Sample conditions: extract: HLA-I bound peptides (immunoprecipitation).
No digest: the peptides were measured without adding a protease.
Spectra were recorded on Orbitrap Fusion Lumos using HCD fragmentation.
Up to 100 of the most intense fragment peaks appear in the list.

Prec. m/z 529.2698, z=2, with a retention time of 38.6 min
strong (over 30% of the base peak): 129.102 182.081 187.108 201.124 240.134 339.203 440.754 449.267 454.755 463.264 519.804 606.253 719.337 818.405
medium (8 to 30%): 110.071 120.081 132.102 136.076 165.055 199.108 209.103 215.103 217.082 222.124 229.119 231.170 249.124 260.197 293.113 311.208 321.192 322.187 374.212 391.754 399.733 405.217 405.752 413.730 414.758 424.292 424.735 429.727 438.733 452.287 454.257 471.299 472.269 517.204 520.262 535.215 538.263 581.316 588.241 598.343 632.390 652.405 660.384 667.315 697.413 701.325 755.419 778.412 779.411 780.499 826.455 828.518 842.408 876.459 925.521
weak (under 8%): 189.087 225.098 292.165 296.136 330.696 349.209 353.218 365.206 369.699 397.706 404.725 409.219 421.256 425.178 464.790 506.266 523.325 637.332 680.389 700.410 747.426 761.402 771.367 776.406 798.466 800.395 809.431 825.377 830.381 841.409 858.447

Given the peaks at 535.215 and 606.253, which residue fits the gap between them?
Measured gap 71.038 versus residue mass 71.037: a match to alanine (A).

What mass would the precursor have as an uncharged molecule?
With 1.00728 as the proton mass, (m/z − 1.00728) × 2 = 1056.525 Da.

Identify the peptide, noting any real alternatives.
(pyro)-QKVIAHSEY
Confidence: near certain
Also possible: none close

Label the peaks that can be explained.
110.071 (Imm-H), 136.076 (Imm-Y), 182.081 (y1), 222.124 (b2-18), 240.134 (b2), 293.113 (y2-18), 296.136 (internal AHS), 311.208 (a3), 321.192 (b3-18), 322.187 (internal IAH), 330.696 (b6(2+)), 339.203 (b3), 365.206 (b7-18(2+)), 374.212 (b7(2+)), 409.219 (internal IAHS), 421.256 (internal VIAH), 424.292 (a4), 425.178 (internal AHSE), 429.727 (b8-18(2+)), 438.733 (b8(2+)), 452.287 (b4), 517.204 (y4-18), 520.262 (p-18(2+)), 523.325 (b5), 535.215 (y4), 588.241 (y5-18), 606.253 (y5), 632.390 (a6), 660.384 (b6), 701.325 (y6-18), 719.337 (y6), 800.395 (y7-18), 818.405 (y7), 858.447 (b8-18), 876.459 (b8)

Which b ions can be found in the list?
b2, b3, b4, b5, b6, b7 and b8.

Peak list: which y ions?
y1, y4, y5, y6 and y7.